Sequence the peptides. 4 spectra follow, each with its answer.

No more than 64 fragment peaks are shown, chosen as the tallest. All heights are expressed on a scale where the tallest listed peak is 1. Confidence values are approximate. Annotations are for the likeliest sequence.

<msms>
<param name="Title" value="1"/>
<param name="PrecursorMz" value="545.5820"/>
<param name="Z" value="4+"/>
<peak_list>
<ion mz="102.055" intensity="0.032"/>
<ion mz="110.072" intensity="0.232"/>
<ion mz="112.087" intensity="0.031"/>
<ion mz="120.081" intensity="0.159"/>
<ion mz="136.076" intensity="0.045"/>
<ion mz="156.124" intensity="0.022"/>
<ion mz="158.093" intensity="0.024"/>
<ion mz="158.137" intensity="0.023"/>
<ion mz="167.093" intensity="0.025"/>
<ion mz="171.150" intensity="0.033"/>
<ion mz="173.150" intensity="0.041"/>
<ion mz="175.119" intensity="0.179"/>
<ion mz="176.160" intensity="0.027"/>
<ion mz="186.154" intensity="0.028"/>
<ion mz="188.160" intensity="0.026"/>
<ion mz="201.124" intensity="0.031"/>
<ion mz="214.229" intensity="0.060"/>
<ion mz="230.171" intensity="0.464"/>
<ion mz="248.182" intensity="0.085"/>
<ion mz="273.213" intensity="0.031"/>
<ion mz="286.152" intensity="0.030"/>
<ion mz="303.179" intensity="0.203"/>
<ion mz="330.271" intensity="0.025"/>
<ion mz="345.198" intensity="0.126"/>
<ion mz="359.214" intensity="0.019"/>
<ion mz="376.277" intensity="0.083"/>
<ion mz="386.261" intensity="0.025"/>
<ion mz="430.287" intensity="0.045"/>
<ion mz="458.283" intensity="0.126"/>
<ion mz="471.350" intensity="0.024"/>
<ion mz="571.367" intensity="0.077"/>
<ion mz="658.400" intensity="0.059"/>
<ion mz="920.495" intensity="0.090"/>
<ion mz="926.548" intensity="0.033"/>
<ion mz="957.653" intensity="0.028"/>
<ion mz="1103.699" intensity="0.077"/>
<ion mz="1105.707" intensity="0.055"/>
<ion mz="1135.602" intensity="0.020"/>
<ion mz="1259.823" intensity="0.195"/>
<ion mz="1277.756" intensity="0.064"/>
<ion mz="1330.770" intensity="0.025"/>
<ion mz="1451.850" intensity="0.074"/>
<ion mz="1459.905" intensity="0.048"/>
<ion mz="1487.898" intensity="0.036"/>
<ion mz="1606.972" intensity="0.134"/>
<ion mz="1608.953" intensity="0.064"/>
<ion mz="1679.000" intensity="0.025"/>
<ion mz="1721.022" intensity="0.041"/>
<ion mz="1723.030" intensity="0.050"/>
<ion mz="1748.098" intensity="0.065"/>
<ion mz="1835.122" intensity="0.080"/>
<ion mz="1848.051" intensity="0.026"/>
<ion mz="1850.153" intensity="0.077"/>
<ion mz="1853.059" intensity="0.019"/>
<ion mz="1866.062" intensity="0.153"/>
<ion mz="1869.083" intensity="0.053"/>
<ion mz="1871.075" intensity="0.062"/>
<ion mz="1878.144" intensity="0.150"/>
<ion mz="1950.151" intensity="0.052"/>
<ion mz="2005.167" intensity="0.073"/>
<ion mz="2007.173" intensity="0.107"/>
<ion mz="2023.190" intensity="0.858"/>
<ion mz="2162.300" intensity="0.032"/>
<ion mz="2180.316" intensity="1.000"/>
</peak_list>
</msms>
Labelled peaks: cleaved tag = 230.171; y2 = 303.179; y6 = 1259.823; y1 = 175.119; immonium F = 120.081; b2 = 458.283; b1 = 345.198; b6 = 920.495; y11 = 1835.122; b3 = 571.367; b9 = 1748.098; b7 = 1277.756; y9 = 1608.953; b4 = 658.400; a2 = 430.287; immonium E = 102.055; immonium R-NH3 = 112.087; y2-NH3 = 286.152; int(K[TMT6plex]IK[TMT6plex]E) = 957.653; y1-NH3 = 158.093
Shortlist:
#1 [TMT6plex]-DILSFDK[TMT6plex]IK[TMT6plex]EQR, 99%
Mass error: +0.4 ppm; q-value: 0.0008; Species: Homo sapiens

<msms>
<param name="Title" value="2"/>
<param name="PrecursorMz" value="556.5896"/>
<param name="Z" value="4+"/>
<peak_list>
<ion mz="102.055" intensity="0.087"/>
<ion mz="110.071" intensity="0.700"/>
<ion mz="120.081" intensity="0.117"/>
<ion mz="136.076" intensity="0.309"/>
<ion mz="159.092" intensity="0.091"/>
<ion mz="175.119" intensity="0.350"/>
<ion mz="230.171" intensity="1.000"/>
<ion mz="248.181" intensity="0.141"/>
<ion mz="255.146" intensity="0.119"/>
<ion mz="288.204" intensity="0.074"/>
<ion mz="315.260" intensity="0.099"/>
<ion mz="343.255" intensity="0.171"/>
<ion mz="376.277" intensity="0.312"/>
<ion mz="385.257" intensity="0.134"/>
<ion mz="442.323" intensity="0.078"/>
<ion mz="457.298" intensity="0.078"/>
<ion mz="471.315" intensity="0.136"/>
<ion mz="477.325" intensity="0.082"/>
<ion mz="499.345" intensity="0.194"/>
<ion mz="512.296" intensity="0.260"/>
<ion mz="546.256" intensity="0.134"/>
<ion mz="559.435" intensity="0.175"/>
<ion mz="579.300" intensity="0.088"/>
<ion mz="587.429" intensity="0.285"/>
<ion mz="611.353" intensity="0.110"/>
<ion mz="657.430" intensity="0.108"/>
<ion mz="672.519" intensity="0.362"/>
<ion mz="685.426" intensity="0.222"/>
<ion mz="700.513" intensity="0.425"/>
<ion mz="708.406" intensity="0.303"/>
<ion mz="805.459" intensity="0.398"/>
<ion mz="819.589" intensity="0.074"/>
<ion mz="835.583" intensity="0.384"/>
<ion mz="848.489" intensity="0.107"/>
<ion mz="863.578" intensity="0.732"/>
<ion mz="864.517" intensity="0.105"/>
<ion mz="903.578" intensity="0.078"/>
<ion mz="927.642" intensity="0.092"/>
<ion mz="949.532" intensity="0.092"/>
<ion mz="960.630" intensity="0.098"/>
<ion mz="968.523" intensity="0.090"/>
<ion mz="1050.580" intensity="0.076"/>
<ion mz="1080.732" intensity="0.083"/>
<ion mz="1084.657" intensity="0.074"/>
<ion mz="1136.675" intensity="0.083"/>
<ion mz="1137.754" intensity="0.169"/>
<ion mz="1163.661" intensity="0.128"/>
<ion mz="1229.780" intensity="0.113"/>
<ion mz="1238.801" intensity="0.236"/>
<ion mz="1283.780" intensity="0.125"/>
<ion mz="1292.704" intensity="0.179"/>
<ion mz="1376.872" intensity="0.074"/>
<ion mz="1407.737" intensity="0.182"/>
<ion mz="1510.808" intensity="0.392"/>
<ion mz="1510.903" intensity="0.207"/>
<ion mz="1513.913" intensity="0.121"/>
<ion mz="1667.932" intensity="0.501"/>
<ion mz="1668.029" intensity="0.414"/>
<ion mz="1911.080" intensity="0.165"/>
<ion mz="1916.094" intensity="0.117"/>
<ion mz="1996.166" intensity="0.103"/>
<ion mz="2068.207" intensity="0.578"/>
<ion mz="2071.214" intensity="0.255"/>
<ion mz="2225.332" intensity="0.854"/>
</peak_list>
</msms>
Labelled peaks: cleaved tag = 230.171; immonium H = 110.071; y1 = 376.277; immonium Y = 136.076; y7 = 1238.801; b4 = 685.426; b3 = 499.345; b1 = 343.255; y6 = 1137.754; a4 = 657.430; b5 = 848.489; a1 = 315.260; immonium W = 159.092; y5 = 1080.732; b2 = 442.323
Shortlist:
#1 [TMT6plex]-IVGWYHTGPK[TMT6plex]LHK[TMT6plex], 99%
Mass error: -0.2 ppm; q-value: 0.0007; Species: Homo sapiens

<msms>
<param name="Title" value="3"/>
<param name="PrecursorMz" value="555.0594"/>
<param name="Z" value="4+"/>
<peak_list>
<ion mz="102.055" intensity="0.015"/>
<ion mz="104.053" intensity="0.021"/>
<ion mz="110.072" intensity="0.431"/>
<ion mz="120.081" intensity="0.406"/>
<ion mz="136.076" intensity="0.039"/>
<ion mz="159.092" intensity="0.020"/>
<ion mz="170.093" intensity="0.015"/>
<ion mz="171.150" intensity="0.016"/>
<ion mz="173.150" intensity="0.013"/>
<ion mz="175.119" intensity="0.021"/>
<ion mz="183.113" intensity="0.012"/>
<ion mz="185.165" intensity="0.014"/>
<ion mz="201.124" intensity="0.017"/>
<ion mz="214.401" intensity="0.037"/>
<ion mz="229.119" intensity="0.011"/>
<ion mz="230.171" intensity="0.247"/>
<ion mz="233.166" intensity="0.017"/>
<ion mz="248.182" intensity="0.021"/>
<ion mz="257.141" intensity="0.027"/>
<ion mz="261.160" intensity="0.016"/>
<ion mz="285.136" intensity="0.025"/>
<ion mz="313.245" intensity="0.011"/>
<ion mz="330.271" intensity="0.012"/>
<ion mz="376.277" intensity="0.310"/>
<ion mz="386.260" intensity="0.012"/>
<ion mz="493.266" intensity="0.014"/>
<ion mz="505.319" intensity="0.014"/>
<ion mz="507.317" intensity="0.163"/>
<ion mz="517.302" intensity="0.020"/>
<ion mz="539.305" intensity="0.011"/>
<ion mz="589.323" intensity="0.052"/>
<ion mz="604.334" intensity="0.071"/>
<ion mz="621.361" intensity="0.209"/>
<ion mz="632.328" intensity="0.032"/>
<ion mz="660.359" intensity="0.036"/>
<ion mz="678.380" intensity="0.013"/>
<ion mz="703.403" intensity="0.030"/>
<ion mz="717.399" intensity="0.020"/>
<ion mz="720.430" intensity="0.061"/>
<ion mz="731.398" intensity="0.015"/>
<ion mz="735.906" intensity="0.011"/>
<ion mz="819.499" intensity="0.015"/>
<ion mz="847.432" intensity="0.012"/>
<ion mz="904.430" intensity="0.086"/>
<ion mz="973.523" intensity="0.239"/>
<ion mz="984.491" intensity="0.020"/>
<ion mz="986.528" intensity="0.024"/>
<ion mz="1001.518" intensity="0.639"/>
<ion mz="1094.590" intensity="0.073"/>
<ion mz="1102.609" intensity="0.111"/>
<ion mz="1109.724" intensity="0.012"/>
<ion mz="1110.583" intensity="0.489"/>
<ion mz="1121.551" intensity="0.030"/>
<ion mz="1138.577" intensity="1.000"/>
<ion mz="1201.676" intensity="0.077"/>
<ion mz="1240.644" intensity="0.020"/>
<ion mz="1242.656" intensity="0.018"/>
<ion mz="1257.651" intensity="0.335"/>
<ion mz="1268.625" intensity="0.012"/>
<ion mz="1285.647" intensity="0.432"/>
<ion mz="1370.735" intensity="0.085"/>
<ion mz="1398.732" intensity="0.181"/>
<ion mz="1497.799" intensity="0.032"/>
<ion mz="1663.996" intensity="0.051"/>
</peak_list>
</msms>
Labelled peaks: b6 = 1138.577; b5 = 1001.518; a6 = 1110.583; b7 = 1285.647; immonium H = 110.072; immonium F = 120.081; a7 = 1257.651; y1 = 376.277; cleaved tag = 230.171; a5 = 973.523; y3 = 621.361; b8 = 1398.732; y2 = 507.317; a8 = 1370.735; y3-NH3 = 604.334; y4 = 720.430; immonium Y = 136.076; b9 = 1497.799; b6-NH3 = 1121.551; y4-NH3 = 703.403; int(HF-CO) = 257.141; int(HF) = 285.136; immonium M = 104.053; b5-NH3 = 984.491; immonium W = 159.092; int(FL-CO) = 233.166; int(FL) = 261.160; y5 = 819.499; immonium E = 102.055; b3 = 678.380; b4-NH3 = 847.432; b7-NH3 = 1268.625
Shortlist:
#1 [TMT6plex]-YREWHHFLVVNMK[TMT6plex], 99%
Mass error: +0.1 ppm; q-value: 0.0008; Species: Homo sapiens

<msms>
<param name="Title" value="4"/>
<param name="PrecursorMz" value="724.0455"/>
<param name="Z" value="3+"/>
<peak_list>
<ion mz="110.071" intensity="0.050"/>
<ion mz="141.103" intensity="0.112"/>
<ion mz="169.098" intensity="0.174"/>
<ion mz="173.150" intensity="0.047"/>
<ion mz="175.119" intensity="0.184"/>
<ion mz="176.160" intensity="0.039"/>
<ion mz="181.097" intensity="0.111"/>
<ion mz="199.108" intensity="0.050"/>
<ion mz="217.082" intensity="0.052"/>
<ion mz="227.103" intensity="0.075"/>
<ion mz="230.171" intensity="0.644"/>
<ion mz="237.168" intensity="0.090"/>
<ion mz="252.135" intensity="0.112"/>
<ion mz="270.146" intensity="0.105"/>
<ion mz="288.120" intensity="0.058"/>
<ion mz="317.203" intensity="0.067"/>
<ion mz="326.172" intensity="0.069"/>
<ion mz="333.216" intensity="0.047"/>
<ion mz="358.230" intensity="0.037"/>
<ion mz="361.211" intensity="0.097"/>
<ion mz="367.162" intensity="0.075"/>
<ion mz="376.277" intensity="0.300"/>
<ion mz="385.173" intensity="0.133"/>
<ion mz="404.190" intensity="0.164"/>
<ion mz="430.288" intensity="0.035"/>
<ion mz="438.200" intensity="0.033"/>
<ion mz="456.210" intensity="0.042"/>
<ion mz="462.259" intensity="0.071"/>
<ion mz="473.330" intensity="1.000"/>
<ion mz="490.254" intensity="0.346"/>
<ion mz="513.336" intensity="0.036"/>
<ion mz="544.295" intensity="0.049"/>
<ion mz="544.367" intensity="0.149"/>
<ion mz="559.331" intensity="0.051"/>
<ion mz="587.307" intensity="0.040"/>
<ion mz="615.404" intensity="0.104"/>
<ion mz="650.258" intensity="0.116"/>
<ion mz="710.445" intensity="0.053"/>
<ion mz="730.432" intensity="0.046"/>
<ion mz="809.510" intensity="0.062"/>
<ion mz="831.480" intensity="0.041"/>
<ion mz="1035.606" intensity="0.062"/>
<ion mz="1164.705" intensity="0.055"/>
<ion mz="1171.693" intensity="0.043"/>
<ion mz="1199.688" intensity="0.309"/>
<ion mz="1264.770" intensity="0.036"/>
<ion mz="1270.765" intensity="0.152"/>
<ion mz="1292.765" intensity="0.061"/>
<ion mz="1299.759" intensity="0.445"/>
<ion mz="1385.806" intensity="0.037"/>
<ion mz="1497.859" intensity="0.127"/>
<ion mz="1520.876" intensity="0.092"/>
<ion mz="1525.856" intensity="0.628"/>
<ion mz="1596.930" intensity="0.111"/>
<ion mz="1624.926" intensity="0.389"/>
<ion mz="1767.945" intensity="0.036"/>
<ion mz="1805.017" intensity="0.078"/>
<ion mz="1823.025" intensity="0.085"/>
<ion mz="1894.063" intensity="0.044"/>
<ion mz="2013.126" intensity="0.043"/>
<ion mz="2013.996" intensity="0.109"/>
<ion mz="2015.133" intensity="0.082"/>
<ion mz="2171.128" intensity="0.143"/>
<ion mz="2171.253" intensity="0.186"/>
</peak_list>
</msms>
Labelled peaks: cleaved tag = 230.171; y1 = 175.119; y3 = 404.190; y5 = 650.258; b9 = 1520.876; b1 = 317.203; b7 = 1292.765; b6 = 1164.705; b3 = 559.331; a7 = 1264.770; b2 = 430.288
Shortlist:
#1 [TMT6plex]-SIETFK[TMT6plex]QIDMDNDR, 90%
Mass error: +0.2 ppm; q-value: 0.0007; Species: Homo sapiens

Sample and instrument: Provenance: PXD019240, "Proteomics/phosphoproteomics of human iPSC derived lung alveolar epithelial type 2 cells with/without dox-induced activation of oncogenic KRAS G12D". Species of origin: Homo sapiens. The sample was digested using trypsin. Instrument: Q Exactive HF-X. Fragment m/z values are singly charged equivalents where a charge could be assigned, and as recorded otherwise.